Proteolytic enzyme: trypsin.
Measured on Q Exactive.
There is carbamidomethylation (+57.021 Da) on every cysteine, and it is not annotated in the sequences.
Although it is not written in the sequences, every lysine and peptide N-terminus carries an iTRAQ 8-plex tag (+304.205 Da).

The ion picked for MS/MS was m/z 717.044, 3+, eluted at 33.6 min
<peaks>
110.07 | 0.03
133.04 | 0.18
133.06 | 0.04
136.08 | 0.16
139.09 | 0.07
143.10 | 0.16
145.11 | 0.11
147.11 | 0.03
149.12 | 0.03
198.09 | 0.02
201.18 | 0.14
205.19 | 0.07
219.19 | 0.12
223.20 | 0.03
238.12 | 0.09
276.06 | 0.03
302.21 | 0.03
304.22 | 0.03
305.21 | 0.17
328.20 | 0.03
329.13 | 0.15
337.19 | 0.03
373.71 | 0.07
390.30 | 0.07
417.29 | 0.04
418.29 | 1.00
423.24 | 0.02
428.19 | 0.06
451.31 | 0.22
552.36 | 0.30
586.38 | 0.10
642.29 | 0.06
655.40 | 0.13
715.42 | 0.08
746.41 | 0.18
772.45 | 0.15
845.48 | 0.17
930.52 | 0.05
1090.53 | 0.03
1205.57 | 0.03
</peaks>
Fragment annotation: 451.31 -> y1 | 552.36 -> y2 | 715.42 -> y3 | 772.45 -> y4 | 930.52 -> y6 | 1090.53 -> y7 | 1205.57 -> y8 | 418.29 -> b1 | 586.38 -> b3 | 746.41 -> b4 | 845.48 -> b5 | 390.30 -> a1 | 276.06 -> int. DC | 329.13 -> int. PAC | 428.19 -> int. PACV | 642.29 -> int. PACVVD | 133.04 -> immonium C(cam) | 136.08 -> immonium Y | 305.21 -> tag ion
Ranking:
  LPACVVDCGTGYTK (almost certain)
Modified residues: only the fixed ones
Molecular formula: C79[13C]14H153N23[15N]2O28S2
Theoretical neutral mass: 2148.1169 Da
Matched intensity: 71%
Bonds covered: 11 of 13
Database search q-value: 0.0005
Precursor neutral mass: 2148.110 Da
Stretches of unproven order: P2-A3, G9-T10